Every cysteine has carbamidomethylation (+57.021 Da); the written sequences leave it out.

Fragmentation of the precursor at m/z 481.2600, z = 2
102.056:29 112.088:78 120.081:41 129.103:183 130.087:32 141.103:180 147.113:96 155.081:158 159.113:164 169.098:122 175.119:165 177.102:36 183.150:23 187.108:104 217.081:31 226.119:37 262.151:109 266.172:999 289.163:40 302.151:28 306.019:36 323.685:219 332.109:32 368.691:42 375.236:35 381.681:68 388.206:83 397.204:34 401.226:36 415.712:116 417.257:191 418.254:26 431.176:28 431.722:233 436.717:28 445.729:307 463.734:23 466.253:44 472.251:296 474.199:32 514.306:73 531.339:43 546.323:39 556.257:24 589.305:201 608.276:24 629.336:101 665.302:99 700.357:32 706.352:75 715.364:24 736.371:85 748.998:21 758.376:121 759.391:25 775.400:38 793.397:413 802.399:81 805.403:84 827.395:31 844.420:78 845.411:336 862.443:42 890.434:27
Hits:
* VSEDLRSR	highly likely, 90%
Modified residues: none
Molecular formula: C38H68N14O15
Matched intensity: 54%
Bonds covered: 7 of 7
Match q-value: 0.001
Protein match: Fibrinogen alpha chain (FGA, P02671)
Location: 130-137
Order not shown by the fragments: none
Fragment matches: 102.056 = immonium E | 112.088 = immonium R-NH3 | 159.113 = a2 | 169.098 = b2-H2O | 175.119 = y1 | 187.108 = b2 | 217.081 = internal SE | 262.151 = y2 | 266.172 = y4 2+ | 323.685 = y5 2+ | 332.109 = internal SED | 388.206 = y6 2+ | 401.226 = y3-NH3 | 418.254 = y3 | 431.176 = b4 | 431.722 = y7 2+ | 472.251 = parent-H2O 2+ | 514.306 = y4-NH3 | 531.339 = y4 | 629.336 = y5-NH3 | 700.357 = b6 | 758.376 = y6-NH3 | 775.400 = y6 | 844.420 = y7-H2O | 845.411 = y7-NH3 | 862.443 = y7

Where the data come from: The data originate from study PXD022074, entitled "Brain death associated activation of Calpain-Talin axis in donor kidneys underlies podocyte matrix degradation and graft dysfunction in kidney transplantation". Sample from Homo sapiens. Recorded for this sample: run type: fraction series; material: kidney cortex biopsy, pooled; fraction: gel slice 11. Protease used: trypsin. The instrument used was Q Exactive HF.